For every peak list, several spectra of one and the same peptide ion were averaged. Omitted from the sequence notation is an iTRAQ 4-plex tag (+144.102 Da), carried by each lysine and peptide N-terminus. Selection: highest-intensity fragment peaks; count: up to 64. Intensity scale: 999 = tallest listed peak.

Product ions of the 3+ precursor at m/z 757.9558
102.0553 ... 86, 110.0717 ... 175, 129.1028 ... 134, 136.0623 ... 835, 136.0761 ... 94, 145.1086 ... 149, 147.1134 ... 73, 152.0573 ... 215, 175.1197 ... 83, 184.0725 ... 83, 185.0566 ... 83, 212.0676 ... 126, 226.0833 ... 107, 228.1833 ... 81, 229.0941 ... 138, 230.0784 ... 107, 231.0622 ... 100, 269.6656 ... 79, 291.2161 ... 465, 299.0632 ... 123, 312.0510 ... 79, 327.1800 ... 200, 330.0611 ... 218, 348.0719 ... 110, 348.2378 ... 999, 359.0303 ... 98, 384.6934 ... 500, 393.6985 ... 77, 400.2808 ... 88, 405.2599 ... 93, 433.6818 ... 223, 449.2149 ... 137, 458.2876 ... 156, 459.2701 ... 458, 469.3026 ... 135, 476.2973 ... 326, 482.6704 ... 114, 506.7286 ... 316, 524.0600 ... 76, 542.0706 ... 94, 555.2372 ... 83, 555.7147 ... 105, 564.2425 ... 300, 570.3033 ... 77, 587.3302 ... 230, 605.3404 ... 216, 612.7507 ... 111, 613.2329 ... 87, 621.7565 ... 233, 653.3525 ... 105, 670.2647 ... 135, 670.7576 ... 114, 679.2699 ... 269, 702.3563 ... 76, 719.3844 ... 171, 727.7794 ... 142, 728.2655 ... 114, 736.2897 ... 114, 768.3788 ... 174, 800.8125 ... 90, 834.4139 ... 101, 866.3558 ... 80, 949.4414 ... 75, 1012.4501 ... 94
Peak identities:
- 291.22: y1
- 348.24: y2
- 476.30: y3
- 605.34: y4
- 719.38: y5
- 834.41: y6
- 949.44: y7
- 400.28: b2
- 482.67: b6^2
- 458.29: y3-H2O
- 459.27: y3-NH3
- 587.33: y4-H2O
- 702.36: y5-NH3
- 469.30: b3-H3PO4
- 866.36: b6-H3PO4
- 433.68: b6-H3PO4^2
- 555.71: b8-H3PO4^2
- 613.23: b9-H3PO4^2
- 728.27: b11-H3PO4^2
- 102.06: Imm-E
- 145.11: tag ion
Leading candidate: RVS[Phospho]S[Phospho]DDEDDDDNEQGK
Estimated confidence: firm
PTMs: phosphorylation on S3 and phosphorylation on S4
Explained intensity: 40%

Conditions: The sample was prepared from Plasmodium falciparum. These are HCD spectra.